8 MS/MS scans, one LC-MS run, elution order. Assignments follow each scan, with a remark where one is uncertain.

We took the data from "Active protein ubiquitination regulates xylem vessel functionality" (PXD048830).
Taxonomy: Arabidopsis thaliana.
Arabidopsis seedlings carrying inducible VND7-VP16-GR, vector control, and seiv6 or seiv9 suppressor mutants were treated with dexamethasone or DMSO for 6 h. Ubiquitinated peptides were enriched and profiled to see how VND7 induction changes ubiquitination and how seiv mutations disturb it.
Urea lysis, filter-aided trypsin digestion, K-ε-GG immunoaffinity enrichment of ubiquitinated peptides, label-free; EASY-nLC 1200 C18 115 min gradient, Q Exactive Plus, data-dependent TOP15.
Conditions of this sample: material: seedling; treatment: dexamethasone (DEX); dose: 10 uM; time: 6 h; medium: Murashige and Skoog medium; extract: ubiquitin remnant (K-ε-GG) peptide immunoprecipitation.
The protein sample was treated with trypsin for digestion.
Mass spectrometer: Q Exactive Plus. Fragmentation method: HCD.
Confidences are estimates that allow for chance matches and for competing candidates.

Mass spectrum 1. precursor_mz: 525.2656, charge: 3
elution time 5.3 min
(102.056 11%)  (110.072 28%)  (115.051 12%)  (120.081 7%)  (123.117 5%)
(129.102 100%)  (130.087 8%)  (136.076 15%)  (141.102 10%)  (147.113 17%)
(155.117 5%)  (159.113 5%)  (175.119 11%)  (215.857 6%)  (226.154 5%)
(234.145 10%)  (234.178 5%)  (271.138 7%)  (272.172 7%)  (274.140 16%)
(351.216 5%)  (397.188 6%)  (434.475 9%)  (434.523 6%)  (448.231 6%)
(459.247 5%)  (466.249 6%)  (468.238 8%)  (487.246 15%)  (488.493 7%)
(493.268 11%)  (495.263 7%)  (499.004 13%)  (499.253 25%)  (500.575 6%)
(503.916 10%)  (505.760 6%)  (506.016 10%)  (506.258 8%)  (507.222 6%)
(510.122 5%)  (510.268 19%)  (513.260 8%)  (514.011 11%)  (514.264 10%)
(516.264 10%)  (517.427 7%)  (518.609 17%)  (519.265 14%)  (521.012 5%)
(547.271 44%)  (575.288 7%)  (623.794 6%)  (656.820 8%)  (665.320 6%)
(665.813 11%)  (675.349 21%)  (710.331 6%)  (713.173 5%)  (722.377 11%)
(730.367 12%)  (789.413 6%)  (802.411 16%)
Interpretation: KAQAEAEGK[GG]PSESK, probability 0.80; or other, probability 0.20
Annotation: 102.06 is immonium E | 129.10 is y1-H2O | 130.09 is y1-NH3 | 147.11 is y1 | 234.15 is y2 | 271.14 is internal-AQA | 274.14 is y5++ | 510.27 is b5-H2O | 514.26 is b9++ | 519.27 is precursor-H2O+++ | 547.27 is y5 | 623.79 is y11++ | 789.41 is y6

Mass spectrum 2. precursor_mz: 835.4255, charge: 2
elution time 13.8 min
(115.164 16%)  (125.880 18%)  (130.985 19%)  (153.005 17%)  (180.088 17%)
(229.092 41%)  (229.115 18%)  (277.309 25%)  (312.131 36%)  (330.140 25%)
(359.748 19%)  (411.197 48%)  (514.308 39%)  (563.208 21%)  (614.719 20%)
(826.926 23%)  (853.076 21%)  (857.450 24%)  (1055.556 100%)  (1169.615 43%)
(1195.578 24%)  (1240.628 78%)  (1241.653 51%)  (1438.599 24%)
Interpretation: no peptide assigned

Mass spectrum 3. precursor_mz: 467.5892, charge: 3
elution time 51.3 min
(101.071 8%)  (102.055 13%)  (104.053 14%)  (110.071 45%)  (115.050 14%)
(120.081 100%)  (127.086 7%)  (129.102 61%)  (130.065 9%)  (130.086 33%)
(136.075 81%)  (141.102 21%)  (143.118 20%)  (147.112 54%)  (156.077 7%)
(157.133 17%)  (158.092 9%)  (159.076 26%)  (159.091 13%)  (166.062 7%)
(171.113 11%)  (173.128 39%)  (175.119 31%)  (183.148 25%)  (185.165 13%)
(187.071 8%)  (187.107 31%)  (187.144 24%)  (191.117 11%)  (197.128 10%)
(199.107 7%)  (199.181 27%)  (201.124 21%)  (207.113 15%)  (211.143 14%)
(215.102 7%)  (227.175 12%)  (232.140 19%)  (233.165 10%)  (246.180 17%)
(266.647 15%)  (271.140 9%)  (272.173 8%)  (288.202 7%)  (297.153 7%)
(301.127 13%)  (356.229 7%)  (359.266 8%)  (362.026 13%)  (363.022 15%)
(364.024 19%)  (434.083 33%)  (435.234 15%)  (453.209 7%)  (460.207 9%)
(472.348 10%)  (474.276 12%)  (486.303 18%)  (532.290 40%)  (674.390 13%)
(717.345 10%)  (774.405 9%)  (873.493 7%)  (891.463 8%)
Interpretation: DVAK[GG]VELPPYR, probability 0.90
Explained intensity: 20%
Annotation: 102.06 is immonium E | 136.08 is immonium Y | 158.09 is y1-NH3 | 175.12 is y1 | 187.11 is a2 | 215.10 is b2 | 266.65 is y4++ | 435.23 is y3 | 532.29 is y4

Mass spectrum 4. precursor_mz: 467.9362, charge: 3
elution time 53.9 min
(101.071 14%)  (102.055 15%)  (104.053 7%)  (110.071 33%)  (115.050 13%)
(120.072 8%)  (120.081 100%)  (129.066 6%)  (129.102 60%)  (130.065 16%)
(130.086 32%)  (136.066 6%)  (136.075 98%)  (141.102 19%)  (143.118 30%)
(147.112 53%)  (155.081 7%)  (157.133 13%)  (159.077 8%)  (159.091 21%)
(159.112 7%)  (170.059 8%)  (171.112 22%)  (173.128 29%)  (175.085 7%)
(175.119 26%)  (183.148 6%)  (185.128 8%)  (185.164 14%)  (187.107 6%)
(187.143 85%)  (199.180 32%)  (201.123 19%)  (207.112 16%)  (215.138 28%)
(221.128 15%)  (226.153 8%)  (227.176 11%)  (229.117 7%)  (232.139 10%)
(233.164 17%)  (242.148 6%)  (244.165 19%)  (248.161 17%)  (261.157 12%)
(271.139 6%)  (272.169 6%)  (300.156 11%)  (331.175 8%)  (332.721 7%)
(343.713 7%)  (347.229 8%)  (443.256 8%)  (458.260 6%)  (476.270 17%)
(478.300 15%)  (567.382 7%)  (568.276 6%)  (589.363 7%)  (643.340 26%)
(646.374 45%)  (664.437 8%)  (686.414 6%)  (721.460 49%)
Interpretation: SK[GG]IEALGLEVTK, probability 0.98
Explained intensity: 24%
Annotation: 102.06 is immonium E | 129.10 is y1-H2O | 130.09 is y1-NH3 | 147.11 is y1 | 248.16 is y2 | 347.23 is y3 | 443.26 is b3 | 458.26 is y4-H2O | 476.27 is y4 | 589.36 is y5 | 643.34 is b5 | 646.37 is y6

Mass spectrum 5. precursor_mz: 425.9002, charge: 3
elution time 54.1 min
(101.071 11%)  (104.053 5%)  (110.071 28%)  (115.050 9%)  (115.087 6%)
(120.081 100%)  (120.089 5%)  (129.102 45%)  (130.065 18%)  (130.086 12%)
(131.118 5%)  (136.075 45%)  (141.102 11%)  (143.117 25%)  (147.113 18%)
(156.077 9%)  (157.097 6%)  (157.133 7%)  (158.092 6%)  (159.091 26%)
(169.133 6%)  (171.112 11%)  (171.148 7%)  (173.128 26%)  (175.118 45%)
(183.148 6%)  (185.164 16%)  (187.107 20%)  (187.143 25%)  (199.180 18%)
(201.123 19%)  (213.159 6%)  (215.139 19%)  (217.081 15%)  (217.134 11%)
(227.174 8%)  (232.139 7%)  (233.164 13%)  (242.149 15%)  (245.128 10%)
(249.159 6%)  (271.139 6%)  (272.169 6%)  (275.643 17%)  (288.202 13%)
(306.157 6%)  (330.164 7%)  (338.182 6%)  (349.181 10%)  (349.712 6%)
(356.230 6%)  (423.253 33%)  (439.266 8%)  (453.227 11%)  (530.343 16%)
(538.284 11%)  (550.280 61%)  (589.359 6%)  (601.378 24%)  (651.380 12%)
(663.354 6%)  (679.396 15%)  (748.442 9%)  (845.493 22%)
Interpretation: LQEK[GG]LPFMR, probability 0.90
Explained intensity: 27%
Annotation: 101.07 is immonium Q | 104.05 is immonium M | 120.08 is immonium F | 158.09 is y1-NH3 | 175.12 is y1 | 242.15 is b2 | 275.64 is y4++ | 306.16 is y2 | 453.23 is y3 | 550.28 is y4

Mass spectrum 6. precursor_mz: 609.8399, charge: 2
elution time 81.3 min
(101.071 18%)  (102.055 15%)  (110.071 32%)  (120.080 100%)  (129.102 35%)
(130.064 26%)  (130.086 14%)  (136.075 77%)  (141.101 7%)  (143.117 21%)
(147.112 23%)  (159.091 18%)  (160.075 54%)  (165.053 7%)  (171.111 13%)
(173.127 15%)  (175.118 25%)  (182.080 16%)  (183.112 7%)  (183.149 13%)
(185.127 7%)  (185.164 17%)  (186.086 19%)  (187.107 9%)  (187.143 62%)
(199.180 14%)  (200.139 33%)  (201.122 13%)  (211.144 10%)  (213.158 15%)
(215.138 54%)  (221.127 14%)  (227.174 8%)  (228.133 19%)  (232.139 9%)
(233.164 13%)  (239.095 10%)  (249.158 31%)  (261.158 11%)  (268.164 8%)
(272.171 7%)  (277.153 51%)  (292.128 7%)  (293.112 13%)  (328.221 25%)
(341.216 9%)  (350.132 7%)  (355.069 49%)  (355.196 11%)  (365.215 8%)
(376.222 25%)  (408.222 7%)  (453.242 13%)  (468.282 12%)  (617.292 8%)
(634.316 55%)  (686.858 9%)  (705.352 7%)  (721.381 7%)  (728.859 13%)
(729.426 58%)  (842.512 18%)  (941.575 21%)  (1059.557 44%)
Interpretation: unknown

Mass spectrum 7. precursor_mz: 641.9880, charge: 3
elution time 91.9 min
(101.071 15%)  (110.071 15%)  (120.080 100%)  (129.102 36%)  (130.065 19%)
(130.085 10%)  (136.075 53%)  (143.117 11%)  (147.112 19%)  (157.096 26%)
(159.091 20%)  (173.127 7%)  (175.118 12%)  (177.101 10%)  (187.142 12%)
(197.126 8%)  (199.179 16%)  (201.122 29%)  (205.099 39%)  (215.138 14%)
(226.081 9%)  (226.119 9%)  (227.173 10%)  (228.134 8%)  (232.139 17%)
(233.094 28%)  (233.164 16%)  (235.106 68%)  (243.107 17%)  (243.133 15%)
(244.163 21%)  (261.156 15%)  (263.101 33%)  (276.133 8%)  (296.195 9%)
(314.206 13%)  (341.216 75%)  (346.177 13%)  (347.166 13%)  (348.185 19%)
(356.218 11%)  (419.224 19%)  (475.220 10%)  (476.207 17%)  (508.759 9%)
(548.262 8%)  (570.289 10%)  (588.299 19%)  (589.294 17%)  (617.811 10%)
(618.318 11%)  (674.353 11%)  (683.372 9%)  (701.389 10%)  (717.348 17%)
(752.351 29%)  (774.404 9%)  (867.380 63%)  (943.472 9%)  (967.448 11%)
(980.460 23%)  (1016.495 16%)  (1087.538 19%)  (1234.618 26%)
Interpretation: none found

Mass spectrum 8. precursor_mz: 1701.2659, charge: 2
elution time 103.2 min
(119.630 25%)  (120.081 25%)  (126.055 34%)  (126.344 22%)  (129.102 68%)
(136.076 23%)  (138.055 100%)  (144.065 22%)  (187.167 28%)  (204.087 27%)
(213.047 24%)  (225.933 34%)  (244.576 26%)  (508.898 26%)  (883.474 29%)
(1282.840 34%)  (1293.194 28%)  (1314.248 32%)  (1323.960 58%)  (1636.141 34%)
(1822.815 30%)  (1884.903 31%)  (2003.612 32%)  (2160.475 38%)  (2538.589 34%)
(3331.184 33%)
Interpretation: not identified